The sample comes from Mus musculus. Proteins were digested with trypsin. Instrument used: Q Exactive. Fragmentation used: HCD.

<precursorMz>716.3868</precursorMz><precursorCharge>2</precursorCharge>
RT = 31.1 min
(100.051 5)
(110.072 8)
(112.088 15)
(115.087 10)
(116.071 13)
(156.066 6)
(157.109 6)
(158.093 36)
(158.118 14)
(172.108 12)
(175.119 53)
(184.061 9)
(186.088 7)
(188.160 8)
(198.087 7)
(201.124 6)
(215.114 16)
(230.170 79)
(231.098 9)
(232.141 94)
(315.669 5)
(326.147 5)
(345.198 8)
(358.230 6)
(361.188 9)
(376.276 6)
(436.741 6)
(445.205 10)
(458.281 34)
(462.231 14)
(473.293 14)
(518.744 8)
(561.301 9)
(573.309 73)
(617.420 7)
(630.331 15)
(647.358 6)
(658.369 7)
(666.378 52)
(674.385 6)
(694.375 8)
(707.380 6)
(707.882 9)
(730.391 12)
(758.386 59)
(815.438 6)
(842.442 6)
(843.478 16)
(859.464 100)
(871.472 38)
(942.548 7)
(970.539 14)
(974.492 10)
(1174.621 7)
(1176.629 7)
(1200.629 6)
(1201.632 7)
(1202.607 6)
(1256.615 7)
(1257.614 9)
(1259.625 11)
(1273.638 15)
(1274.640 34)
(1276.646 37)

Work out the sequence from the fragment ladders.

The precursor appears at m/z 716.3868 with charge 2+; its neutral mass is 1430.759 Da.

We read the y series from the C-terminus, starting from water plus a proton (19.018):
y1 175.119: +156.101 = R
y2 232.141: +57.022 = G
y4 462.231: +230.090 = a mass that would fit E + T, or M + V
y5 561.301: +99.070 = V
y6 674.385: +113.084 = L/I
y8 859.464: +185.079 = a mass that would fit A + N, or G + Q
y9 974.492: +115.028 = D
Gap between the last y ion and the whole peptide (MH+): 457.27 = a mass that would fit D + L/I, or E + V, or M + P, after taking off the terminal +229.16

Here is the b series, read from the N-terminus and starting from a proton (1.007):
b ion 458.281: +457.274 = a mass that would fit D + L/I, or E + V, or M + P, after taking off the terminal +229.16
b ion 573.309: +115.028 = D
b ion 630.331: +57.022 = G
b ion 758.386: +128.055 = Q
b ion 871.472: +113.086 = L/I
b ion 970.539: +99.067 = V
b ion 1200.629: +230.090 = a mass that would fit E + T, or M + V
The last b ion falls 213.13 short of MH+ minus water, which corresponds to a mass that would fit G + R, or N + V

Together the steps give <457.274>DGQLV<230.090>GR, with each open stretch written as its mass. I and L are not distinguished.

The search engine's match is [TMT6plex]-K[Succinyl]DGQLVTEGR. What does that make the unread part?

The gap of 457.274 is [TMT6plex]-K[Succinyl], calculated 457.274.
The gap of 230.090 is TE, calculated 230.090.
The peptide's calculated mass is 1430.757 Da.

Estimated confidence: probable, 90%
Marked peaks: 112.088 -> immonium R-NH3, 157.109 -> y1-H2O, 158.093 -> y1-NH3, 175.119 -> y1, 186.088 -> internal GQ, 201.124 -> internal VT, 215.114 -> y2-NH3, 230.170 -> whole tag, 231.098 -> internal TE, 232.141 -> y2, 445.205 -> y4-NH3, 458.281 -> b1, 462.231 -> y4, 561.301 -> y5, 573.309 -> b2, 630.331 -> b3, 674.385 -> y6, 707.380 -> p-H2O++, 707.882 -> p-H2O++ iso1, 730.391 -> a4, 758.386 -> b4, 842.442 -> y8-NH3, 843.478 -> a5, 859.464 -> y8, 871.472 -> b5, 942.548 -> a6, 970.539 -> b6, 974.492 -> y9, 1200.629 -> b8, 1201.632 -> b8 iso1